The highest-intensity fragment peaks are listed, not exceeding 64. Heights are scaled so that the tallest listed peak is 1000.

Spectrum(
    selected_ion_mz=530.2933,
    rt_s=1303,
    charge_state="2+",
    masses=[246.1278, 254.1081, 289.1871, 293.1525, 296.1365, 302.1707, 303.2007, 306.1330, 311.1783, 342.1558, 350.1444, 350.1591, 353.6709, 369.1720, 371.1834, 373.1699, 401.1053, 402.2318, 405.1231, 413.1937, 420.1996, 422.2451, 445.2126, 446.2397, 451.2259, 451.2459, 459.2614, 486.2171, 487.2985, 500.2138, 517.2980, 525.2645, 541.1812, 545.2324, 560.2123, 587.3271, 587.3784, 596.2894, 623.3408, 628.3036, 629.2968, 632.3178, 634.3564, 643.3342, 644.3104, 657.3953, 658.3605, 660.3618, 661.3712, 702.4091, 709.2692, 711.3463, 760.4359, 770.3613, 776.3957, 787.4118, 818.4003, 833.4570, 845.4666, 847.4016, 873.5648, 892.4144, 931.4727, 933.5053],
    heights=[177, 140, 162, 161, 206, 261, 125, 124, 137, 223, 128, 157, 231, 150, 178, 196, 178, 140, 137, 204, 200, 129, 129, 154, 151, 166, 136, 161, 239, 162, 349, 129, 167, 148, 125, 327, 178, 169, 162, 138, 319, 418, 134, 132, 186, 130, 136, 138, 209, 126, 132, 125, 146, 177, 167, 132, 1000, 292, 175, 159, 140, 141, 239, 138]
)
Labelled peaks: 289.1871: y3, 517.2980: y5, 632.3178: y6, 818.4003: y7
Interpretation: IKWDDLAAK
Assignment confidence: very high
Other candidates: none
PTMs: none | Chemical formula: C49H78N12O14 | Share of listed intensity explained: 16% | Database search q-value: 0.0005 | Source protein: Ribosomal protein S6 kinase alpha-5 (Rps6ka5, Q8C050) | Location: 320-328 | Observed mass: 1058.572 Da | Order taken from the database: I1-K2, D5-L6, A7-K9

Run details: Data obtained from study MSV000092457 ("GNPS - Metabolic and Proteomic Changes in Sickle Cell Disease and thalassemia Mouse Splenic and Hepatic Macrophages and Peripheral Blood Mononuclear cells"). The analysed material came from Mus musculus. Sample details: material: spleen macrophages; health: beta-thalassemia; genotype: Hbbth3/+ (heterozygous beta1/beta2 globin deletion). Proteins were digested with trypsin. Analysis was carried out on timsTOF Pro 2.